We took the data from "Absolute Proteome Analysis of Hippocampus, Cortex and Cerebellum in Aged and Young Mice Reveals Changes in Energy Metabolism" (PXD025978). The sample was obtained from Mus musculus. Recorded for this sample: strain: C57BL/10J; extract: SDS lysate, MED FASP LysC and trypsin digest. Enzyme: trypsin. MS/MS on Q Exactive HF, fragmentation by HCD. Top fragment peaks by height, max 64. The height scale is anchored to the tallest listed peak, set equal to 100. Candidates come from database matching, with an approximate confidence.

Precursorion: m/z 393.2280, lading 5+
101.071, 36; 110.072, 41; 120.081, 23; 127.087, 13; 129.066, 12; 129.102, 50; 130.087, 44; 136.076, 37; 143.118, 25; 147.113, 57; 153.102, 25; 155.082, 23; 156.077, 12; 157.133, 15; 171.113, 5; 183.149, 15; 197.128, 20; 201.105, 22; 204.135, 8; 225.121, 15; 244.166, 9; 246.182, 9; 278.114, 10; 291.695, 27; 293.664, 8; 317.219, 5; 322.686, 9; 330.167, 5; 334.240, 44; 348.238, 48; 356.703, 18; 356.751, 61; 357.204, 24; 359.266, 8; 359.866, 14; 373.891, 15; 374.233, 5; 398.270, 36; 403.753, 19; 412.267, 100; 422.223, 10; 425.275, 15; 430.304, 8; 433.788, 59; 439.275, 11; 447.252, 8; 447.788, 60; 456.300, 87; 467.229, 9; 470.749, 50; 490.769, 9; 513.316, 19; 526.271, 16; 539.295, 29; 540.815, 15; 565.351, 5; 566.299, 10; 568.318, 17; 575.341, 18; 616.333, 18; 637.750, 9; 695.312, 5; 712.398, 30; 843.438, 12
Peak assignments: y1 +K = 147.113, y2 +V = 246.182, y3 +L = 359.266, y5 +SE = 575.341, y6 +H = 712.398, y6^2 = 356.703, y7 +M = 843.438, y7^2 = 422.223, y8^2 +P = 470.749, b5^2 = 291.695, b6^2 +L = 348.238, b7^2 +Q = 412.267, b8^2 +A = 447.788, y1-18 = 129.102, y1-17 = 130.087, y9-17^2 = 526.271, b2-17^2 = 127.087, b5-17 = 565.351, b7-17^2 = 403.753, b8-17^2 = 439.275, GL-28 internal = 143.118, GL internal = 171.113, SEL internal = 330.167, immonium Q = 101.071, immonium H = 110.072
Potential peptides:
* RIRVGLQAQPMHSELVK 0.99
PTMs: none; Chemical formula: C85H148N28O23S; Calculated mass: 1961.0993 Da; Error: +2.2 ppm; Intensity explained: 48%; Backbone bonds with an ion: 11 of 16; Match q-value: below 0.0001; From protein: Ankyrin-2 (Ank2, Q8C8R3); Taxon: Mus musculus; Precursor neutral mass: 1961.104 Da